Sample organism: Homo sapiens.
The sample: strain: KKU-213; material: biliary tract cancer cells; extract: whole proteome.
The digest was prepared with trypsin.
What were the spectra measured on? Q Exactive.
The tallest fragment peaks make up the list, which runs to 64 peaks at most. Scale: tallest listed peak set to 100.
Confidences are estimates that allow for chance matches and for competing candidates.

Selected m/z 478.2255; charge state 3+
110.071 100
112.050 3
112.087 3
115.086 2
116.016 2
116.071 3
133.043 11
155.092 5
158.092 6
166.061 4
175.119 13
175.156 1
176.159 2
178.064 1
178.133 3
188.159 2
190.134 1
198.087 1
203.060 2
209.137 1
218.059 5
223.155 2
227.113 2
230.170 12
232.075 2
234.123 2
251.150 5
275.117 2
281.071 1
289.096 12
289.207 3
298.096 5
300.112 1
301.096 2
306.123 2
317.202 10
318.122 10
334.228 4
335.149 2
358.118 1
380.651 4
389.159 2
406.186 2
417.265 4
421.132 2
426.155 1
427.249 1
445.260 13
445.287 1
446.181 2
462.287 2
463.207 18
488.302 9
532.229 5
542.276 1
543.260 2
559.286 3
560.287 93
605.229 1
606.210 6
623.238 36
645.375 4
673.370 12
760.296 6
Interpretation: [TMT6plex]-SQDLHC[Carbamidomethyl]GAC[Carbamidomethyl]R (0.99)
Mods: a TMT 6/10/11-plex tag on the N-terminus, carbamidomethylation on C6 and carbamidomethylation on C9
Molecular formula: C53[13C]4H94N19[15N]O19S2
Theoretical neutral mass: 1431.6550 Da
Matched intensity: 84%
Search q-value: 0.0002
Protein match: Protein canopy homolog 2 (CNPY2, Q9Y2B0)
Position in protein: 23-32
Measured neutral mass: 1431.655 Da
Annotated peaks:
110.071 100 immonium H
112.050 3 none
112.087 3 immonium R-NH3
115.086 2 none
116.016 2 none
116.071 3 none
133.043 11 immonium C(cam)
155.092 5 none
158.092 6 y1-NH3+
166.061 4 none
175.119 13 y1+
175.156 1 none
176.159 2 none
178.064 1 none
178.133 3 none
188.159 2 none
190.134 1 none
198.087 1 none
203.060 2 none
209.137 1 none
218.059 5 C[Carbamidomethyl]G internal
223.155 2 LH-CO internal
227.113 2 none
230.170 12 whole tag
232.075 2 AC[Carbamidomethyl] internal
234.123 2 none
251.150 5 LH internal
275.117 2 none
281.071 1 none
289.096 12 C[Carbamidomethyl]GA internal
289.207 3 a1+
298.096 5 HC[Carbamidomethyl] internal
300.112 1 none
301.096 2 none
306.123 2 none
317.202 10 b1+
318.122 10 y2-NH3+
334.228 4 none
335.149 2 y2+
358.118 1 none
380.651 4 y6++
389.159 2 y3-NH3+
406.186 2 y3+
417.265 4 a2+
421.132 2 none
426.155 1 HC[Carbamidomethyl]GA internal
427.249 1 b2-H2O+
445.260 13 b2+
445.287 1 none
446.181 2 y4-NH3+
462.287 2 none
463.207 18 y4+
488.302 9 none
532.229 5 none
542.276 1 b3-H2O+
543.260 2 b3-NH3+
559.286 3 none
560.287 93 b3+
605.229 1 none
606.210 6 y5-NH3+
623.238 36 y5+
645.375 4 a4+
673.370 12 b4+
760.296 6 y6+